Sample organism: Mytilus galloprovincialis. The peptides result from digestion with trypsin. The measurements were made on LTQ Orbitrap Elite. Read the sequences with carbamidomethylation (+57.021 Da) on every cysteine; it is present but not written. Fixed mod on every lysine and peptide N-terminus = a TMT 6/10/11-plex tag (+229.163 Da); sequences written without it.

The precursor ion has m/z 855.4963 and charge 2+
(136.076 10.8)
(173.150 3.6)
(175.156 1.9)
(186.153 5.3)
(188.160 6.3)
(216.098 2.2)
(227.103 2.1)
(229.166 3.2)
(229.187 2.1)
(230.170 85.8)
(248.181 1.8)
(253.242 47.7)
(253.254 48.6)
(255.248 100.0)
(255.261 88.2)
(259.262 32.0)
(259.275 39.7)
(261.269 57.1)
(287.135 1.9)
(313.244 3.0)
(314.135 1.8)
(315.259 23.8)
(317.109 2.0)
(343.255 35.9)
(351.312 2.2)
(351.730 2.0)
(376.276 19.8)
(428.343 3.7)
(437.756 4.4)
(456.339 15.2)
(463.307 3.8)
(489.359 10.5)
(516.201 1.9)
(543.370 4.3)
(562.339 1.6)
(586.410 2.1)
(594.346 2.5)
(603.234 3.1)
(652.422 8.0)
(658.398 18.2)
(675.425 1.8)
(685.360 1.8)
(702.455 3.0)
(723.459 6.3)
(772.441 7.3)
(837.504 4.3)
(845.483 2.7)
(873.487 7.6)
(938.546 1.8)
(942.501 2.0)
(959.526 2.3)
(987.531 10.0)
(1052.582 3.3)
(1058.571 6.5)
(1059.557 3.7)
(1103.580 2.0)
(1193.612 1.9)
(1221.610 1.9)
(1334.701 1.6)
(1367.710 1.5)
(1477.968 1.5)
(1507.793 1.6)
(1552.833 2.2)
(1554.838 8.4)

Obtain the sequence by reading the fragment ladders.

Precursor record: m/z 855.4963 | charge 2+ | neutral mass 1708.978 Da.

The y series is read from the C-terminus and starts from water plus a proton (19.018):
y1 376.276: +357.258 = K(+229.16)
y2 489.359: +113.083 = L/I
y3 652.422: +163.063 = Y
y4 723.459: +71.037 = A
y5 837.504: +114.045 = N
y6 938.546: +101.042 = T
y7 1052.582: +114.036 = N
From the final y ion to the whole peptide (MH+): 657.40 = a gap, not read here

b ions in order from the N-terminus, measured from a proton (1.007):
b1 343.255: +342.248 = L/I with the terminal +229.16
b2 456.339: +113.084 = L/I
b3 543.370: +87.031 = S
b4 658.398: +115.028 = D
b5 772.441: +114.043 = N
b6 873.487: +101.046 = T
b7 987.531: +114.044 = N
b8 1058.571: +71.040 = A
b10 1334.701: +276.130 = maybe E + F, or L/I + Y; order not shown
From the last b ion up to MH+ less water: 357.27 = K(+229.16)

Match = LISDNTNAYLK, mass (calc.) = 1708.977 Da. The ladders do not distinguish L from I.

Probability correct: 0.99
Annotation: y1 at 376.276 | y2 at 489.359 | y3 at 652.422 | y4 at 723.459 | y5 at 837.504 | y6 at 938.546 | y7 at 1052.582 | b1 at 343.255 | b2 at 456.339 | b3 at 543.370 | b4 at 658.398 | b5 at 772.441 | b6 at 873.487 | b7 at 987.531 | b8 at 1058.571 | b10 at 1334.701 | a1 at 315.259 | a2 at 428.343 | int TNA at 287.135 | int SDN at 317.109 | immonium Y at 136.076 | whole tag at 230.170